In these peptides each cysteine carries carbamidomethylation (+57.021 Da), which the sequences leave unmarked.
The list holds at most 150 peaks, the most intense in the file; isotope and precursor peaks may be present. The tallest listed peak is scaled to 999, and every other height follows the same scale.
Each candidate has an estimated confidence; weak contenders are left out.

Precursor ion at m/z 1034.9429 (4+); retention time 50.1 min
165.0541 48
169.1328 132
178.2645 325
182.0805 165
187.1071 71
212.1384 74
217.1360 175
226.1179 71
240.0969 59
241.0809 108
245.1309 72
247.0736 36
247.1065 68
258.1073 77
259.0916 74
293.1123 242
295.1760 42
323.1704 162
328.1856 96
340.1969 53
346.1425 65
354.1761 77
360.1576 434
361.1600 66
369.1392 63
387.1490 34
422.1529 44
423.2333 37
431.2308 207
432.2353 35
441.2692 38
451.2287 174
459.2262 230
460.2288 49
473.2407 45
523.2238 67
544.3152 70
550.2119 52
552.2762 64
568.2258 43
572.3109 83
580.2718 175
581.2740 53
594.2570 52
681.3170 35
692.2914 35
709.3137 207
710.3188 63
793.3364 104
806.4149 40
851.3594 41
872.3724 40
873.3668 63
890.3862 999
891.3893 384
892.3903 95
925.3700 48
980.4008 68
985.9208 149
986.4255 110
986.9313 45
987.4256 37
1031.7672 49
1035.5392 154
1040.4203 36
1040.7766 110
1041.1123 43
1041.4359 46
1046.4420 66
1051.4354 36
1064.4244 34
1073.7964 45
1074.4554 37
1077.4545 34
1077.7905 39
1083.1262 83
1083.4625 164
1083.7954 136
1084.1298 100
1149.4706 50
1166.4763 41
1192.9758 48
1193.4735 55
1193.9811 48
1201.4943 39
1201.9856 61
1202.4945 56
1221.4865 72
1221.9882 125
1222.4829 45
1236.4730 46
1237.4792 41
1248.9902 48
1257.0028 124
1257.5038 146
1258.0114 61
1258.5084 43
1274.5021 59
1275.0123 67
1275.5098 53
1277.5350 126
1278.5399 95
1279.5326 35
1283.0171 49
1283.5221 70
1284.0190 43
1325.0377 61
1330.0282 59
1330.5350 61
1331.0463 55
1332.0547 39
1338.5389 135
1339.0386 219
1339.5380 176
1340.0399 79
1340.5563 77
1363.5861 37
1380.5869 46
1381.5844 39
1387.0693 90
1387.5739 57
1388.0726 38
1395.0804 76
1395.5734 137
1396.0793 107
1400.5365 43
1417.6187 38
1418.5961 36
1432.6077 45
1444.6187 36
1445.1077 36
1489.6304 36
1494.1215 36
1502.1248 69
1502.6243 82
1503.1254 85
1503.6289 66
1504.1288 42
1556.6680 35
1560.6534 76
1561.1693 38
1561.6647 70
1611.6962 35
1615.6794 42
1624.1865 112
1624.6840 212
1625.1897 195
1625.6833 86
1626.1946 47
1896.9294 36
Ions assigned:
- y1, 182.08
- y4, 568.23
- y6, 793.34
- y7, 890.39
- b2, 245.13
- b3, 360.16
- b4, 459.23
- b5, 572.31
- b7, 806.41
- b12, 1417.62
- b12 2+, 709.31
- b14, 1611.70
- b17 2+, 985.92
- b28 2+, 1624.19
- b28 3+, 1083.13
- y2-H2O, 293.11
- y3-H2O, 422.15
- y4-H2O, 550.21
- y7-H2O, 872.37
- y7-NH3, 873.37
- b28-NH3 2+, 1615.68
- a2, 217.14
- a4, 431.23
- a5, 544.32
- int. QP, 226.12
- int. EQ-H2O, 240.10
- int. EE-H2O, 241.08
- int. MD, 247.07
- int. EQ, 258.11
- int. EE, 259.09
- int. QPP, 323.17
- int. DVL, 328.19
- int. MDV, 346.14
- int. QQP, 354.18
- int. EEQ-H2O, 369.14
- int. EEQ, 387.15
- int. QQPP, 451.23
- int. HEQQ, 523.22
- int. PPQQE, 580.27
- b3 13C, 361.16
- a4 13C, 432.24
- b4 13C, 460.23
- int. PPQQE 13C, 581.27
- y7 13C, 891.39
- y7 13C2, 892.39
- b17 2+ 13C, 986.43
- b17 2+ 13C2, 986.93
- b17 2+ 13C3, 987.43
- b28 3+ 13C, 1083.46
- b28 3+ 13C2, 1083.80
- b28 3+ 13C3, 1084.13
- b28 2+ 13C, 1624.68
- b28 2+ 13C2, 1625.19
- b28 2+ 13C3, 1625.68
Call: LMDVLYASEEHEGHTEEPEAEEQAHEQQPPQQEEY (highly likely)
Modified residues: none | Share of listed intensity explained: 52% | Bonds covered: 12 of 34 | Protein: Microtubule-associated protein RP/EB family member 2 (MAPRE2, A0A8I5N022)

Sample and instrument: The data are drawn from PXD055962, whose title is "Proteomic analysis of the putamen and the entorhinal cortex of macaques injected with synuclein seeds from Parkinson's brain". Recorded for this sample: organism: Papio (baboon). Proteins were cut into peptides with trypsin. For these measurements the instrument was Orbitrap Fusion Lumos and fragmentation was done by HCD.